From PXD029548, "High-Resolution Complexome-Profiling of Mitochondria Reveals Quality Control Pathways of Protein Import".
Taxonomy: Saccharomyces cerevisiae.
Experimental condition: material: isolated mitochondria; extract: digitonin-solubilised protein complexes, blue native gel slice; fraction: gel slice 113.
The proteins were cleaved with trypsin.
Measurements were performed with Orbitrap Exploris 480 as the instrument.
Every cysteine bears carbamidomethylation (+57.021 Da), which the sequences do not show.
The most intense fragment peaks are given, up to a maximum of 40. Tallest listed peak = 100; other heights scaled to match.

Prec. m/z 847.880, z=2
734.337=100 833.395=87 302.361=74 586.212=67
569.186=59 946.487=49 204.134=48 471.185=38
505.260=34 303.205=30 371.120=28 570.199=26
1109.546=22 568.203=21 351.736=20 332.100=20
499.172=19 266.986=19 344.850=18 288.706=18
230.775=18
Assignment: [-17.0265]-QSTNGDYLVNDSDVGK
Chance of being right: 99%
Mods: cyclisation to pyroglutamate on the N-terminus
Formula: C70H107N19O30
Explained intensity: 68%
Bonds covered: 8 of 15
Species: Saccharomyces cerevisiae
Interpreted peaks: 204.134 [y2], 303.205 [y3], 471.185 [b5], 505.260 [y5], 568.203 [b6-H2O], 569.186 [b6-NH3], 586.212 [b6], 734.337 [y7], 833.395 [y8], 946.487 [y9], 1109.546 [y10]